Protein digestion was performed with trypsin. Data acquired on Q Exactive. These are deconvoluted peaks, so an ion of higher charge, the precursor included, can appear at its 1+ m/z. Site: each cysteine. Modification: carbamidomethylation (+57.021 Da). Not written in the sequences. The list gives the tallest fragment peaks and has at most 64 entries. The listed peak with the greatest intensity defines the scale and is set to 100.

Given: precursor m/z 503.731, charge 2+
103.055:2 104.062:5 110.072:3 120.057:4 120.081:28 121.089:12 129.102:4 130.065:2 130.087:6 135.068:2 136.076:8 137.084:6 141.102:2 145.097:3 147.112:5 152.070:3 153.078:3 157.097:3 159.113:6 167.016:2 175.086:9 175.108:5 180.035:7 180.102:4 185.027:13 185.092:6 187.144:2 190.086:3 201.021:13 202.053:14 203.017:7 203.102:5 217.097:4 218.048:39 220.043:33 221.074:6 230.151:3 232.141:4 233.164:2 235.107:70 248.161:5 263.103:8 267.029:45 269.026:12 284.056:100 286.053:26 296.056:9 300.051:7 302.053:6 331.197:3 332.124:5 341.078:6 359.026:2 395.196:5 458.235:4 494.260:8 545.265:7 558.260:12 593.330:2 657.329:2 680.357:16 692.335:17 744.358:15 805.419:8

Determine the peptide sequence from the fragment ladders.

Precursor m/z 503.731 at 2+ works out to 1005.447 Da neutral mass.

From the C-terminus, the y series, with water plus one proton (19.018) as its origin:
y1 147.112: +128.094 = K
y2 248.161: +101.049 = T
y3 395.196: +147.035 = M(+15.99)
y4 558.260: +163.064 = Y
y5 657.329: +99.069 = V
y6 744.358: +87.029 = S
From the last y ion up to MH+: 262.10 = a gap (could be D + F, or M + M, in either order)

What the steps support is [gap 262.10]SVYM[+15.9949]TK; they leave the rest open.

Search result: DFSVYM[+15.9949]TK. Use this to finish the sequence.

DF weighs 262.095, for the gap of 262.10.
Its calculated mass is 1005.448 Da, and the precursor gives 1005.447.

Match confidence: almost certain, 99%
Peak annotations: imm. F (120.081), y1-18 (129.102), y1-17 (130.087), imm. Y (136.076), y1 (147.112), y2-18 (230.151), a2 (235.107), y2 (248.161), b2 (263.103), y3-64 (331.197), b3-18 (332.124), y3 (395.196), y4-64 (494.260), y4 (558.260), y5-64 (593.330), y5 (657.329), y6 (744.358)